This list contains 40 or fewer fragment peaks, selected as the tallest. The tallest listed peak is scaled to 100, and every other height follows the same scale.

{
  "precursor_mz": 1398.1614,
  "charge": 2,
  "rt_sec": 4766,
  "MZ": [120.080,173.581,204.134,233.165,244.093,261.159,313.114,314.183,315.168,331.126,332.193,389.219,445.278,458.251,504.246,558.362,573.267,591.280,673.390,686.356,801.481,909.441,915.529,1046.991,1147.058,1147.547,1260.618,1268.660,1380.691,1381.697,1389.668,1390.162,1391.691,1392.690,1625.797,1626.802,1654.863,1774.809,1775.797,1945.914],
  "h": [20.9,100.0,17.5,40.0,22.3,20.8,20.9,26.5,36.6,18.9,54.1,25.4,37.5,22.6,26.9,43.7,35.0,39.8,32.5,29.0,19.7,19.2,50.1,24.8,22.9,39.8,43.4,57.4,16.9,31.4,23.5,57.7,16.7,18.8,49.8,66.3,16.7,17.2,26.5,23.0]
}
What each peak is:
204.134 → y(2) +GK
332.193 → y(3) +Q
445.278 → y(4) +I
558.362 → y(5) +L
673.390 → y(6) +D
801.481 → y(7) +K
915.529 → y(8) +N
1391.691 → y(12)
1625.797 → y(14) +PH
1774.809 → y(15) +C[Methylthio]
261.159 → b(2) +FI
389.219 → b(3) +Q
504.246 → b(4) +D
591.280 → b(5) +S
314.183 → y(3)-H2O
315.168 → y(3)-NH3
573.267 → b(5)-H2O
686.356 → b(6)-H2O
233.165 → a(2)
1389.668 → precursor-NH3^2
244.093 → int. QD
313.114 → int. QDS-H2O
331.126 → int. QDS
120.080 → imm F
1390.162 → precursor-NH3^2 13C
1392.690 → y(12) 13C
1626.802 → y(14) 13C
1775.797 → y(15) 13C
Proposed sequence: FIQDSIFGLC[Methylthio]PHMTEDNKDLIQGK (prob. 0.99)
PTMs: methylthio (MMTS) blocking on C10
Chemical formula: C122H191N31O38S3
Theoretical neutral mass: 2794.3128 Da
Bond coverage: 14 of 23
Protein's organism: Mus musculus
Order not fixed by the main ion series: F1-I2, I6-L9, P11-H12, M13-D16, G23-K24

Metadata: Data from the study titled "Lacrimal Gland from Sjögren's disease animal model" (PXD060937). Source organism: Mus musculus. Conditions of this sample: material: lacrimal gland; strain: BALB/c; health: healthy control; time: 38 weeks of age; extract: urea lysate, S-Trap tryptic digest. Digestion of the proteins employed trypsin. Tandem mass spectra were obtained on Orbitrap Fusion ETD by means of HCD fragmentation.